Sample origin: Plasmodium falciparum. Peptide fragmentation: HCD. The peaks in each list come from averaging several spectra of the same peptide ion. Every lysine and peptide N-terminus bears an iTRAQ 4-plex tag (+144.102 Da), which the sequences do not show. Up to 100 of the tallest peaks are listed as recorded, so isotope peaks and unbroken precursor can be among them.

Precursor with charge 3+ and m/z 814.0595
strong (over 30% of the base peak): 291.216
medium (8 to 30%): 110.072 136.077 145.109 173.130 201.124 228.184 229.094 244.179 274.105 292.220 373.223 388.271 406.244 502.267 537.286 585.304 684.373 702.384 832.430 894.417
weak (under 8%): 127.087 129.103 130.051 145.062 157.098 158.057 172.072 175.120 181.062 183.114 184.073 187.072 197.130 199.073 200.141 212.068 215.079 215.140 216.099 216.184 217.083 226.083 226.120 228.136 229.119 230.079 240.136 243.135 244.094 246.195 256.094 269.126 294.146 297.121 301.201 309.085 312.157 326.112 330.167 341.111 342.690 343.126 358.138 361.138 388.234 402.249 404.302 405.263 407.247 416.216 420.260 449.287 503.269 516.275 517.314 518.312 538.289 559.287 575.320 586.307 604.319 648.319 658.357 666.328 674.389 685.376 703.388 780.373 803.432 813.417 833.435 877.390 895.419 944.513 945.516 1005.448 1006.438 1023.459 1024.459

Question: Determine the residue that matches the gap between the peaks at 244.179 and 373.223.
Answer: Gap of 129.044 observed, consistent with residue mass 129.043 for glutamate (E).

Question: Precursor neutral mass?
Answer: With 1.00728 as the proton mass, (m/z − 1.00728) × 3 = 2439.157 Da.

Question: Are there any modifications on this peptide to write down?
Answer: The answer is no.

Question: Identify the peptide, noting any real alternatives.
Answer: VEETVEISGESLENNEMDK
Certainty: confident
Also possible: none close

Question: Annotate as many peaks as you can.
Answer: y(1) = 291.216, b(4)-H2O = 585.304, cleaved tag = 145.109, b(3) = 502.267, b(5) = 702.384, y(3) = 537.286, y(2) = 406.244, b(5)-H2O = 684.373, internal TV-CO = 173.130, internal TV = 201.124, y(1) isotope = 292.220, y(6) = 894.417, internal NN = 229.094, internal SGE = 274.105, b(1) = 244.179, b(2) = 373.223, internal ES-H2O = 199.073, y(4) = 666.328, internal SGE-H2O = 256.094, y(7) = 1023.459, b(7) = 944.513, internal GE = 187.072, y(5) = 780.373, b(4)-H2O isotope = 586.307, internal SG = 145.062, internal EN = 244.094, internal EN-H2O = 226.083, b(5) isotope = 703.388, b(5)-H2O isotope = 685.376, y(4)-H2O = 648.319, a(1) = 216.184, internal ETV-H2O = 312.157, y(3) isotope = 538.289, internal EI-CO = 215.140, y(6) isotope = 895.419, internal TV-H2O = 183.114, b(3) isotope = 503.269, y(7)-NH3 = 1006.438, a(5) = 674.389, y(7)-H2O = 1005.448, internal ES = 217.083, y(6)-NH3 = 877.390, internal EN-CO = 216.099, internal EI = 243.135, internal VE = 229.119, internal ETV = 330.167, internal ENN = 358.138, b(7) isotope = 945.516, y(2) isotope = 407.247, y(2)-H2O = 388.234, y(7) isotope = 1024.459, internal SGES = 361.138

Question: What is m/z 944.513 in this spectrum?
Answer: You are looking at b(7) at m/z 944.513, which corresponds to the first 7 residues (VEETVEI), charge 1+.